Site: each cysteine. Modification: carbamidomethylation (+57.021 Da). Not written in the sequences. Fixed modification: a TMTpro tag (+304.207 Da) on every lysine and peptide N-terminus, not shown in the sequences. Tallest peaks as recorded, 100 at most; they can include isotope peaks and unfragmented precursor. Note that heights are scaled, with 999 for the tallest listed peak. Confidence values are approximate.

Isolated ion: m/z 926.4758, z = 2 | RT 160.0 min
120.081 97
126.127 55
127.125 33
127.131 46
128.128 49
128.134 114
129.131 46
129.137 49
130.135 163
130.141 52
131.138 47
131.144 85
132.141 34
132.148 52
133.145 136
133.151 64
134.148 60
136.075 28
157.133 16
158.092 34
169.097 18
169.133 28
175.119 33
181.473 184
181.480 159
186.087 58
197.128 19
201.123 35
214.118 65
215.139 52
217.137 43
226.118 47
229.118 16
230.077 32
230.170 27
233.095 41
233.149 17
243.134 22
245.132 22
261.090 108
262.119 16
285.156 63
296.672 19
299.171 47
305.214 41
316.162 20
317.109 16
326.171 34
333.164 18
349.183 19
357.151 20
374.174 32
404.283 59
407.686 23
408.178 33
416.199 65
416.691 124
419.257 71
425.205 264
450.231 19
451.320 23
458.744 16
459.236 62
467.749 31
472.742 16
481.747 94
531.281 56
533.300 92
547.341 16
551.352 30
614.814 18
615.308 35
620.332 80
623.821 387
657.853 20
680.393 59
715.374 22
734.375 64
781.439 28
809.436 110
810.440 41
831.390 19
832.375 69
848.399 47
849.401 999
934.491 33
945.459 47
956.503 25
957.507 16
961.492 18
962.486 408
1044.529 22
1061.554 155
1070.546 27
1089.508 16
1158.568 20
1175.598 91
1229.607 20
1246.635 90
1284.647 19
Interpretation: NNSNDIVNAIMELT
Confidence in the match: 99%
Mods: only the fixed ones
Molecular formula: C71[13C]7H131N19[15N]2O28S
Calculated monoisotopic mass: 1850.9369 Da
Precursor error: +0.1 ppm
Bonds covered: 10 of 13
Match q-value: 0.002
Precursor neutral mass: 1850.937 Da
Stretches of unproven order: I10-E12, L13-T14
Fragment annotation:
b5 849.401
b6 962.486
reporter 130.135
b7 1061.554
reporter 133.145
reporter 128.134
b2 533.300
b8 1175.598
b9 1246.635
reporter 131.144
b3 620.332
b1 419.257
b5-NH3 832.375
reporter 133.151
b4 734.375
int. VNA 285.156
reporter 134.148
reporter 126.127
reporter 132.148
y2-H2O 215.139
reporter 130.141
reporter 129.137
reporter 128.128
reporter 131.138
b6-NH3 945.459
int. NAI 299.171
reporter 129.131
reporter 127.131
cleaved tag 305.214
reporter 132.141
a6 934.491
reporter 127.125
int. IME 374.174
b7-NH3 1044.529
b9-NH3 1229.607
b8-NH3 1158.568
b5-H2O 831.390
y2 233.149
int. SND 317.109

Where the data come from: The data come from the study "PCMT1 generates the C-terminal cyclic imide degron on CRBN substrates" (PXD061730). Species in the dataset: Homo sapiens and Mus musculus. The sample: run type: fraction series; material: hippocampus; tmt channels: wild type and Crbn knockout mice (4 each); fraction: 10. Cleavage enzyme: trypsin. Instrument used: Orbitrap Eclipse. Fragmentation used: HCD.